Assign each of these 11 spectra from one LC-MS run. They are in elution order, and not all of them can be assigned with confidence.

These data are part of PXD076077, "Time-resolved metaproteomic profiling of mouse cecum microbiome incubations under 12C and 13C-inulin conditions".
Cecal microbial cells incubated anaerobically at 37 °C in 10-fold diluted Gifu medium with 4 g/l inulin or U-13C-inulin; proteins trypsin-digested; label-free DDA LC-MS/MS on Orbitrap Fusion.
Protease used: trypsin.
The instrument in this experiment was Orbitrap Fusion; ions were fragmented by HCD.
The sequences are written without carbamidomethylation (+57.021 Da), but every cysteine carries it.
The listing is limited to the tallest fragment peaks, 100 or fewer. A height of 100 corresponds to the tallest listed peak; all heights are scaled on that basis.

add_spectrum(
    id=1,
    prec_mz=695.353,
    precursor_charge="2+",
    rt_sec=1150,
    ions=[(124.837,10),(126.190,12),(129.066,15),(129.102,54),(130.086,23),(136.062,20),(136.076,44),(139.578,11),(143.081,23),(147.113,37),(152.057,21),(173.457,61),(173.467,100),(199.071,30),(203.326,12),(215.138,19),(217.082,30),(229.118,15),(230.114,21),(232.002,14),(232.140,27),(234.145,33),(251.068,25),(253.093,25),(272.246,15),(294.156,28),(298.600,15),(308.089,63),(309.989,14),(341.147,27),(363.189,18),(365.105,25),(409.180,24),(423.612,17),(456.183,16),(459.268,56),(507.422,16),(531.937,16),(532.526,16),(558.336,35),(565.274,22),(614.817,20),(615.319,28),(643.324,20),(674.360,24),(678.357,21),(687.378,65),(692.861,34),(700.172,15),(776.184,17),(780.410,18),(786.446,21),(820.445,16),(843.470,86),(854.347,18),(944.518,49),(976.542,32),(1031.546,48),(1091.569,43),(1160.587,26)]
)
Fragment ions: {"y9": 843.470, "y7": 687.378, "y5": 459.268, "y10": 944.518, "y11": 1031.546, "y6": 558.336, "y2": 232.140, "b4-H2O": 341.147, "y12": 1160.587, "b2": 143.081, "y8": 786.446, "b3": 230.114}
Candidates, best first:
* AASESTGVEVGAVGR	confident, 99%
Backbone bonds with an ion: 10 of 14; Neutral mass: 1388.691 Da

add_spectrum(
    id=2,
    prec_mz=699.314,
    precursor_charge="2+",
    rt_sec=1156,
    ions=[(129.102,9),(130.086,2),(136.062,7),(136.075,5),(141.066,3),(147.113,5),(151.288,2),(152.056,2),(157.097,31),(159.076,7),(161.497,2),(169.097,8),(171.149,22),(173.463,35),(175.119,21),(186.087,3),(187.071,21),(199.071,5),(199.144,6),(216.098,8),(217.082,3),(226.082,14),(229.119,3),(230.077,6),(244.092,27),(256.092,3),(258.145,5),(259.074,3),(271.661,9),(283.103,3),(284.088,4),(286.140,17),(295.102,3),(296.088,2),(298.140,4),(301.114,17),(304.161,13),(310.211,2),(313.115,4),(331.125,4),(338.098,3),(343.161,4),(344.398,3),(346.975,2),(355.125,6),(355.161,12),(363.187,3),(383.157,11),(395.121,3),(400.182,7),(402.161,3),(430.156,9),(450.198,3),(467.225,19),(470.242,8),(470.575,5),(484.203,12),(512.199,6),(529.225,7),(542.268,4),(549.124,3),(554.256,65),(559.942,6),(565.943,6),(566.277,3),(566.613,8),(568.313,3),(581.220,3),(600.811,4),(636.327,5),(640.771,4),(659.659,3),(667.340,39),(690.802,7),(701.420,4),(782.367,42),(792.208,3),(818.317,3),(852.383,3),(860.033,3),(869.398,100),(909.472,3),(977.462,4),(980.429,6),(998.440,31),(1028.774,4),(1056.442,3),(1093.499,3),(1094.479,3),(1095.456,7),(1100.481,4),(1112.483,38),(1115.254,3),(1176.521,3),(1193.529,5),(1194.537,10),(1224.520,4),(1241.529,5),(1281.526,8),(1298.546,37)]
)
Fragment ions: {"y7": 869.398, "y4": 554.256, "y6": 782.367, "y5": 667.340, "y9": 1112.483, "y11": 1298.546, "y8": 998.440, "b2": 157.097, "internal-EN": 244.092, "internal-GE": 187.071, "y1": 175.119, "y3": 467.225, "internal-GEN": 301.114, "b3": 286.140, "internal-EN-H2O": 226.082, "y2": 304.161, "b4-NH3": 383.157, "a2": 129.102, "internal-GENE": 430.156, "y11-NH3": 1281.526, "internal-EN-CO": 216.098, "b5": 529.225, "b4": 400.182, "precursor-NH3 2+": 690.802, "y9-NH3": 1095.456, "internal-GE-CO": 159.076, "y8-H2O": 980.429, "b5-NH3": 512.199, "y10": 1241.529, "a3": 258.145, "Imm-Y": 136.075, "internal-ES-H2O": 199.071, "internal-NES-H2O": 313.115, "y11-H2O 2+": 640.771, "internal-NES": 331.125, "y3-NH3": 450.198, "internal-GEN-H2O": 283.103, "internal-ES": 217.082, "internal-DL": 229.119}
Candidates, best first:
* VGENESDLSYER	confident, 99%
Backbone bonds with an ion: 11 of 11; Neutral mass: 1396.613 Da

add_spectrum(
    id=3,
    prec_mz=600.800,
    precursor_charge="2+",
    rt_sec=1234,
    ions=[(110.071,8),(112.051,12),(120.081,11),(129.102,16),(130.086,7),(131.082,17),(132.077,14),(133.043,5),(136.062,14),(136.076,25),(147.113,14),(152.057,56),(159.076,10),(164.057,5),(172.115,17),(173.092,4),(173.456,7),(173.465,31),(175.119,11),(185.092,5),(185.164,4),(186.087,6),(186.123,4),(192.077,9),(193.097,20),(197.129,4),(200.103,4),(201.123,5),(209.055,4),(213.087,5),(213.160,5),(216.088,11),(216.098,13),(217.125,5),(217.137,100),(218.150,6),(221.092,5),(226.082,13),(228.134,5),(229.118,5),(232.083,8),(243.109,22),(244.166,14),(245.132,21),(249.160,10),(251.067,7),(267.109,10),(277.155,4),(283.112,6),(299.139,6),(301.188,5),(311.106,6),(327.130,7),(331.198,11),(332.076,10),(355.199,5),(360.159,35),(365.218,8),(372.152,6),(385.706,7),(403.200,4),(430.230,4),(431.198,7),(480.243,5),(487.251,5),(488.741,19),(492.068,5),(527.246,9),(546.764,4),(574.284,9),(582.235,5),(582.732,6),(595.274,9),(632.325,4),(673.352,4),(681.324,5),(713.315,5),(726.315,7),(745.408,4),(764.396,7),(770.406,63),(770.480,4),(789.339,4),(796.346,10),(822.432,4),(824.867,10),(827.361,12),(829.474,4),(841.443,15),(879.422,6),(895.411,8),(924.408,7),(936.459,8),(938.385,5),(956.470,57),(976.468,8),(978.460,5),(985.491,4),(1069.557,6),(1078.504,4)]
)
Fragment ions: {"a2": 217.137, "y8": 770.406, "y10": 956.470, "b3": 360.159, "b2": 245.132, "y1-H2O": 129.102, "y9": 841.443, "y2": 244.166, "y1": 147.113, "internal-PVSGGE": 527.246, "y6": 574.284, "y1-NH3": 130.086, "y8 2+": 385.706, "b4": 431.198, "y11": 1069.557, "y5": 487.251, "y3-H2O": 355.199, "y4": 430.230, "y7": 673.352, "a4": 403.200}
Candidates, best first:
* MLDAPVSGGEPK	confident, 99%
Backbone bonds with an ion: 10 of 11; Neutral mass: 1199.585 Da

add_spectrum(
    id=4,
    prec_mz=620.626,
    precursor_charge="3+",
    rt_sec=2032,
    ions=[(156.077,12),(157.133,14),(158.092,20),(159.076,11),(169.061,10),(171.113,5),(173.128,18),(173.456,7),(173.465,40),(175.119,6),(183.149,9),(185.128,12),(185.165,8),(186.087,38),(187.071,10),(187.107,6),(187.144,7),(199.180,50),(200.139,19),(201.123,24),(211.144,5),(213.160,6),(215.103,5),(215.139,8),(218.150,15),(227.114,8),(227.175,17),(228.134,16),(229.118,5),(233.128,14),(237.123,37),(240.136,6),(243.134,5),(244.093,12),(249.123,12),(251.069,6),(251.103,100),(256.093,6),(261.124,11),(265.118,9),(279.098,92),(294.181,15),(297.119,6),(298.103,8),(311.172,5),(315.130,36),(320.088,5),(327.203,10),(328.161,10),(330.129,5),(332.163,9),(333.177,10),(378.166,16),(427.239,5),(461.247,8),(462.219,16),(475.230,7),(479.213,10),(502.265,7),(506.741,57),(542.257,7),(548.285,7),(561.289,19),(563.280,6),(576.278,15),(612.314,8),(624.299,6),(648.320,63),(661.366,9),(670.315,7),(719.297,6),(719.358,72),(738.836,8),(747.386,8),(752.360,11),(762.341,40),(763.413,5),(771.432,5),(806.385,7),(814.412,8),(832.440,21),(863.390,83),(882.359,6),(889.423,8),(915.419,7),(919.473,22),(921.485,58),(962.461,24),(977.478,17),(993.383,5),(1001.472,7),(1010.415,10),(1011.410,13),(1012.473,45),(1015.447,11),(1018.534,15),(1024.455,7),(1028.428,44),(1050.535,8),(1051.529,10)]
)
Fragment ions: {"y7": 719.358, "y6": 648.320, "b11": 1028.428, "y2-NH3": 201.123, "y8": 832.440, "y5": 561.289, "y2-H2O": 200.139, "y4": 462.219, "y2": 218.150, "b11-NH3": 1011.410, "b11-H2O": 1010.415, "y3": 333.177, "b5": 542.257, "b7": 670.315, "y10-NH3": 1001.472, "b10-NH3": 882.359, "b2": 171.113}
Candidates, best first:
* IGENQGADGGELASVEDAK	confident, 99%
Backbone bonds with an ion: 10 of 18; Neutral mass: 1858.856 Da

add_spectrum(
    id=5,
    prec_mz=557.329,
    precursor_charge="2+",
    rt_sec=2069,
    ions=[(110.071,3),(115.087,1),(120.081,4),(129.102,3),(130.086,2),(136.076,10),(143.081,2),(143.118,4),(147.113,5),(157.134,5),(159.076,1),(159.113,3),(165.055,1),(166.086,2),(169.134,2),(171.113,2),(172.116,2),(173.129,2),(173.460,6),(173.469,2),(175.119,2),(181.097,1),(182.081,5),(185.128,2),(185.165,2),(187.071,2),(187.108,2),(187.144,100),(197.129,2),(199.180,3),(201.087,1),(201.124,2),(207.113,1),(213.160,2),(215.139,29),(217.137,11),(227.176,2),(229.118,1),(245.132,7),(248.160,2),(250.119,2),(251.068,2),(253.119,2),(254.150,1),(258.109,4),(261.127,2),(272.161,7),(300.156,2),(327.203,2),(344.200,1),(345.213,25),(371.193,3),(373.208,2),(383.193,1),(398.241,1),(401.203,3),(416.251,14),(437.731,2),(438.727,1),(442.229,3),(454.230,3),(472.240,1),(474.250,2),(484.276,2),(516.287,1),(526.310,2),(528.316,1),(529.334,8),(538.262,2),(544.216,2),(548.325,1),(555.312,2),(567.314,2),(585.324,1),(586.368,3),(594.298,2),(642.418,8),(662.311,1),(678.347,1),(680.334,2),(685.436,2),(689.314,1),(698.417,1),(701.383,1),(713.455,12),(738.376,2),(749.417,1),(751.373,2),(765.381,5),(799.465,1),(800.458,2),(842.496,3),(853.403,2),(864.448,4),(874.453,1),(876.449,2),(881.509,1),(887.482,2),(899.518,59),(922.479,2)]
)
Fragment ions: {"a2": 187.144, "y9": 899.518, "b2": 215.139, "y3": 345.213, "y4": 416.251, "y7": 713.455, "y6": 642.418, "y5": 529.334, "b3": 272.161, "y1": 147.113, "internal-AL-CO": 157.134, "internal-GEA": 258.109, "internal-LG-CO": 143.118, "internal-LI-CO": 199.180, "internal-LGEA": 371.193, "y1-H2O": 129.102, "b5-H2O": 454.230, "y8": 842.496, "b4": 401.203, "b2-H2O": 197.129, "internal-GE": 187.071, "internal-LG": 171.113, "internal-LGE": 300.156, "y2": 248.160, "internal-AL": 185.128, "y1-NH3": 130.086, "b6-H2O": 567.314, "y3-H2O": 327.203, "a4": 373.208, "internal-LI": 227.176, "b5": 472.240, "b4-H2O": 383.193, "b3-H2O": 254.150, "y4-H2O": 398.241, "b6": 585.324, "precursor-H2O 2+": 548.325, "y9-H2O": 881.509, "internal-GE-CO": 159.076, "internal-EA": 201.087}
Candidates, best first:
* TLGEALIAPTK	tentative, 50%
* TLGEALLAPTK	tentative, 50%
Neutral mass: 1112.643 Da

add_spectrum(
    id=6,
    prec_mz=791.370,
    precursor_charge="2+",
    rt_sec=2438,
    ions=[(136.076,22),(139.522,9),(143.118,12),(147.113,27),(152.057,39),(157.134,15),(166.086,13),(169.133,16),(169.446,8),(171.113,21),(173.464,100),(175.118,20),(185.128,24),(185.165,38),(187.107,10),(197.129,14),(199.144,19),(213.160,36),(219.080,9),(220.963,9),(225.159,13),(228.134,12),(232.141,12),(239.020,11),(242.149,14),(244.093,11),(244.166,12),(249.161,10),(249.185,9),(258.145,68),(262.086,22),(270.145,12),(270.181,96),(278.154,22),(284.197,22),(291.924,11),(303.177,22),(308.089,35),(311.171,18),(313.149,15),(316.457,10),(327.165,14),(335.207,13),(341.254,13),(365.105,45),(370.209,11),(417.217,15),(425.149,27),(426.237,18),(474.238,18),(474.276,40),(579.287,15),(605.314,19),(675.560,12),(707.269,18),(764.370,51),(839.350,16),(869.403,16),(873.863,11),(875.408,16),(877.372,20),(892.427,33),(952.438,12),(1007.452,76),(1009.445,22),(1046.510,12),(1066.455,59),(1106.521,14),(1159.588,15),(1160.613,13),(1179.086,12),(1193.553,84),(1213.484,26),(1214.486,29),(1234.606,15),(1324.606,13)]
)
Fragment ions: {"y11": 1193.553, "b3": 258.145, "y7": 764.370, "y3": 303.177, "y1": 175.118, "y5": 579.287, "y10": 1106.521, "y12": 1324.606, "y2": 232.141}
Candidates, best first:
* SGIMSIDNGQFEAGR	confident, 99%
Backbone bonds with an ion: 8 of 14; Neutral mass: 1580.725 Da

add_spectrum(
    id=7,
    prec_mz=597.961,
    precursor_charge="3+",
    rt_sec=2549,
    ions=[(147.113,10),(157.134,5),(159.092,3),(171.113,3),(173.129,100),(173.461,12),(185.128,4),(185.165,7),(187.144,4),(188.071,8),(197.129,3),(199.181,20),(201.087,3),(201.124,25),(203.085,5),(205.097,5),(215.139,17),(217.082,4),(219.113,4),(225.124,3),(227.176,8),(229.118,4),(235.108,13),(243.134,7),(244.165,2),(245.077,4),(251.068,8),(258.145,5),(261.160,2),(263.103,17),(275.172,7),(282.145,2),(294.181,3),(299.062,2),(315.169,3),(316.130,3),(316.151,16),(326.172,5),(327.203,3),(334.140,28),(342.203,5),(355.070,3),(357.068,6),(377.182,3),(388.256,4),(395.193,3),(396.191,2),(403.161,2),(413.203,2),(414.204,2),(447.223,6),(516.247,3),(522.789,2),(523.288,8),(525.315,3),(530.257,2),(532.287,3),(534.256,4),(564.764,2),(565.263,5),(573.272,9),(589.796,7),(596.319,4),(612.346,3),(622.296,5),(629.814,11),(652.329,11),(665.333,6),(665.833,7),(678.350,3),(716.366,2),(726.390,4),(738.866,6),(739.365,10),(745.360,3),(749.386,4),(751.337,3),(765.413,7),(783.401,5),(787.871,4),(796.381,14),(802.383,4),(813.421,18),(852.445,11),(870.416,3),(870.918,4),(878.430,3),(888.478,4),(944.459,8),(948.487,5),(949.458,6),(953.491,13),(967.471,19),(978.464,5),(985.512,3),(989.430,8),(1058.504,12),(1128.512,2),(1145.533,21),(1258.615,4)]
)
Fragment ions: {"a2": 173.129, "internal-DFA": 334.140, "b2": 201.124, "y10": 1145.533, "y7": 813.421, "internal-DF": 263.103, "b3": 316.151, "y14 2+": 796.381, "internal-DF-CO": 235.108, "y9": 1058.504, "y11 2+": 629.814, "y1": 147.113, "y13 2+ isotope": 739.365, "y10 2+": 573.272, "y8": 944.459, "y2": 275.172, "y12 2+ isotope": 665.833, "y12 2+": 665.333, "y13 2+": 738.866, "internal-IDFA": 447.223, "internal-AL-CO": 157.134, "y2-NH3": 258.145, "y6": 726.390, "internal-ID": 229.118, "y11": 1258.615, "y3": 388.256, "internal-AL": 185.128, "y14-NH3 2+": 787.871, "internal-FA": 219.113, "b5": 534.256, "y4": 525.315, "y5": 612.346, "b5-H2O": 516.247, "internal-LSN": 315.169, "y10-NH3": 1128.512, "y10-NH3 2+": 564.764, "b7-H2O": 716.366}
Candidates, best first:
* SIDFALSNMSNSHIQK	confident, 99%
Backbone bonds with an ion: 14 of 15; Neutral mass: 1790.861 Da

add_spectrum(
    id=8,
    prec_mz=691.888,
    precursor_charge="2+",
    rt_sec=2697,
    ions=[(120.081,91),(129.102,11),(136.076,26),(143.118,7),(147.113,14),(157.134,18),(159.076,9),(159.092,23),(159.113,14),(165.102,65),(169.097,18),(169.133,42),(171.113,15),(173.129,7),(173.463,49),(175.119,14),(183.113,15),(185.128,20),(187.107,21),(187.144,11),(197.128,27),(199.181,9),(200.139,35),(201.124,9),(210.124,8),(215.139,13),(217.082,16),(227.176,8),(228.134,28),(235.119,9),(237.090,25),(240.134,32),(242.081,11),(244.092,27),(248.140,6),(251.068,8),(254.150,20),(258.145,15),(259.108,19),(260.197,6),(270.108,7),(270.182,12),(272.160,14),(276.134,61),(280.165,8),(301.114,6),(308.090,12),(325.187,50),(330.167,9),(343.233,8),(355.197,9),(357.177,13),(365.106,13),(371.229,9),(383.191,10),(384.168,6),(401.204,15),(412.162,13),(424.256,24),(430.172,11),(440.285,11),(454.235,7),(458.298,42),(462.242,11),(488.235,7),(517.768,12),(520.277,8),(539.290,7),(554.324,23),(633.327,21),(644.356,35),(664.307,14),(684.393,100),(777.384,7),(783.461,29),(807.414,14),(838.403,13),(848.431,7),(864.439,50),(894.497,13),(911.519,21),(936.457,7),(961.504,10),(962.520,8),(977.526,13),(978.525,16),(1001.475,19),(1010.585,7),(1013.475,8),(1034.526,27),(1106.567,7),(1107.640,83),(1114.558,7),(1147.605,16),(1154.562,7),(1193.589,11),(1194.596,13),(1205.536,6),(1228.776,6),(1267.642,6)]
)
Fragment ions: {"y6": 684.393, "Imm-F": 120.081, "y10": 1107.640, "b2": 276.134, "internal-QPV": 325.187, "y4": 458.298, "y7": 783.461, "internal-PVQV": 424.256, "y10 2+": 554.324, "y8": 911.519, "b2-NH3": 259.108, "y1": 147.113, "y8-NH3": 894.497, "y4-H2O": 440.285, "y1-H2O": 129.102, "y3-H2O": 343.233, "y9": 1010.585, "a2": 248.140, "y2": 260.197}
Candidates, best first:
* FQPVQVPEPTIK	confident, 99%
Backbone bonds with an ion: 8 of 11; Neutral mass: 1381.761 Da

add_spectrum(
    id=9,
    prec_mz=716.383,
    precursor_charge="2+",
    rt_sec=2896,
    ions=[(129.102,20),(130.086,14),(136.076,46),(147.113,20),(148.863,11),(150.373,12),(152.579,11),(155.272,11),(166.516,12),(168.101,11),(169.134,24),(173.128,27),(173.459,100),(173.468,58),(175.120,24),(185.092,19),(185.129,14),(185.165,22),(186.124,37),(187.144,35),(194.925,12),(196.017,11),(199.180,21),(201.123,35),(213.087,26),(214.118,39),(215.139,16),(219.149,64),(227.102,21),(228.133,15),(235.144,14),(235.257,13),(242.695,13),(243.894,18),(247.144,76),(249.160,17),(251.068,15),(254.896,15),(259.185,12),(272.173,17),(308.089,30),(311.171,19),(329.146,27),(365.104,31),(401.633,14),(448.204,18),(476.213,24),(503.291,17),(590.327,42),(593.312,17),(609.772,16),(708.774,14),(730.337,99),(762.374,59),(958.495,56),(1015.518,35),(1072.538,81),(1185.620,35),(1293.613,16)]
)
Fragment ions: {"y12": 1072.538, "b2": 247.144, "a2": 219.149, "y8": 762.374, "y10": 958.495, "y6": 590.327, "y11": 1015.518, "y13": 1185.620, "y1": 175.120, "internal-GGPV": 311.171, "y13 2+": 593.312, "y5": 503.291, "internal-IGG": 228.133}
Candidates, best first:
* FVIGGPVGDSGLTGR	confident, 99%
Backbone bonds with an ion: 8 of 14; Neutral mass: 1430.751 Da

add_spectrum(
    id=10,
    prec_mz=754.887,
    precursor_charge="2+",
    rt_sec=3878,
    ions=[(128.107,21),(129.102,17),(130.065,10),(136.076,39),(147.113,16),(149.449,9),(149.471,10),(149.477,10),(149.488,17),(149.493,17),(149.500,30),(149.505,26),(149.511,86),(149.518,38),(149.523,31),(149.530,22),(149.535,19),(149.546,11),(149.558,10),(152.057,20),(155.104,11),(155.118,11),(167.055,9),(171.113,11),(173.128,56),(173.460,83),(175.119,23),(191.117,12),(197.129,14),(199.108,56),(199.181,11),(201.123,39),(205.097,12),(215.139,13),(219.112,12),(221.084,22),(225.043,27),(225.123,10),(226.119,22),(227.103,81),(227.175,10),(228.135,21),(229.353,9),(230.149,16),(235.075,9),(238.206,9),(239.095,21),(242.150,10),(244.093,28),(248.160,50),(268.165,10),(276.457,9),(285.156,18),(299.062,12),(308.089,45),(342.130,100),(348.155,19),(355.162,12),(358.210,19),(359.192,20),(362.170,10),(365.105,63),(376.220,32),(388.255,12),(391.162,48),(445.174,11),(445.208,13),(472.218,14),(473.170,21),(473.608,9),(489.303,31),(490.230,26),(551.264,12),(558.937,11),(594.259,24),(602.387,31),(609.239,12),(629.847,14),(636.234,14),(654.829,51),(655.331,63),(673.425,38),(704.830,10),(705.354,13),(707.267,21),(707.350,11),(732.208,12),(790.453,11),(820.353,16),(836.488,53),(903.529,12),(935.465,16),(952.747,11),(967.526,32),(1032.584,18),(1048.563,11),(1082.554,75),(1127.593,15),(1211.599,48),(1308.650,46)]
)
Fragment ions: {"internal-PED": 342.130, "y9": 1082.554, "y11 2+ isotope": 655.331, "a2": 173.128, "y7": 836.488, "y11 2+": 654.829, "y2": 248.160, "y10": 1211.599, "y11": 1308.650, "b2": 201.123, "Imm-Y": 136.076, "y6": 673.425, "y3": 376.220, "y8": 967.526, "y4": 489.303, "y5": 602.387, "internal-PEDM": 473.170, "internal-PEDMYA": 707.267, "y3-NH3": 359.192, "y3-H2O": 358.210, "y1-H2O": 129.102, "y1": 147.113, "y2-H2O": 230.149, "internal-PEDMY": 636.234, "y12 2+": 705.354}
Candidates, best first:
* VTPEDMYALIQTK	confident, 99%
Backbone bonds with an ion: 12 of 12; Neutral mass: 1507.759 Da
Probable co-eluting peptide: YSPQEISAMILQK/2 at m/z 754.39, with b3 348.155, y3 388.255, y7 790.453, y8 903.529

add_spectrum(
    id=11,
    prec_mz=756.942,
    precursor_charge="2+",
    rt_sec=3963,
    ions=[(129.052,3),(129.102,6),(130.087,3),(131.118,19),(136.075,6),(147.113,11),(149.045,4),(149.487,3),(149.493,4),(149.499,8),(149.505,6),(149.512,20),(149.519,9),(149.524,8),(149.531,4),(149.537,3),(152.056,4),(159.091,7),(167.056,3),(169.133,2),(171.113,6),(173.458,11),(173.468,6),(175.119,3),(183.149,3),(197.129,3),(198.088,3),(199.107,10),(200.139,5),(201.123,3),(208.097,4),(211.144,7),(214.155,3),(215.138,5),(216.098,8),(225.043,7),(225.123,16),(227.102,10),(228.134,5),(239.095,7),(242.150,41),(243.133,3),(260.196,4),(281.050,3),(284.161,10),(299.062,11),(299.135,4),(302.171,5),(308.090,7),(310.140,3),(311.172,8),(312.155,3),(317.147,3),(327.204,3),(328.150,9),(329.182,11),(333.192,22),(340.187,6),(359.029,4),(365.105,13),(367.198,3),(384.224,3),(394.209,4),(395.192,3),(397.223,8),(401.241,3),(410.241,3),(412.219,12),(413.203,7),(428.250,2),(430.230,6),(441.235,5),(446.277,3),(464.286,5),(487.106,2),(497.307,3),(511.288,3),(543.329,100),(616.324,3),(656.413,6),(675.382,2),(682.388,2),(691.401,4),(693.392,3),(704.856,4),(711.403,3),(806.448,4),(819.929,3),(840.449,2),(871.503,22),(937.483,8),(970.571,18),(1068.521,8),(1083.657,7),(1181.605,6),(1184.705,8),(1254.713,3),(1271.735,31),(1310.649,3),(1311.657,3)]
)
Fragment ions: {"y4": 543.329, "b2": 242.150, "y11": 1271.735, "y2": 333.192, "y7": 871.503, "b2-NH3": 225.123, "b4-H2O": 412.219, "b3": 329.182, "y1": 147.113, "internal-STI-H2O": 284.161, "b3-H2O": 311.172, "internal-QS": 216.098, "internal-PLW": 397.223, "y10": 1184.705, "Imm-W": 159.091, "y9": 1083.657, "internal-IP": 211.144, "b4-NH3": 413.203, "y1-H2O": 129.102, "y5": 656.413, "b4": 430.230, "internal-STI": 302.171, "internal-TI": 215.138, "y12-H2O 2+": 691.401, "internal-QST-H2O": 299.135, "y3": 446.277, "y1-NH3": 130.087, "internal-IP-CO": 183.149, "internal-IVN": 327.204, "a2": 214.155, "internal-QS-H2O": 198.088, "y11-NH3": 1254.713, "internal-STIV": 401.241, "internal-TI-H2O": 197.129, "b3-NH3": 312.155, "internal-QST": 317.147, "internal-TIVN": 428.250, "b8-NH3": 840.449}
Candidates, best first:
* IQSTIVNTIPLWK	fairly confident, 95%
Backbone bonds with an ion: 9 of 12; Neutral mass: 1511.869 Da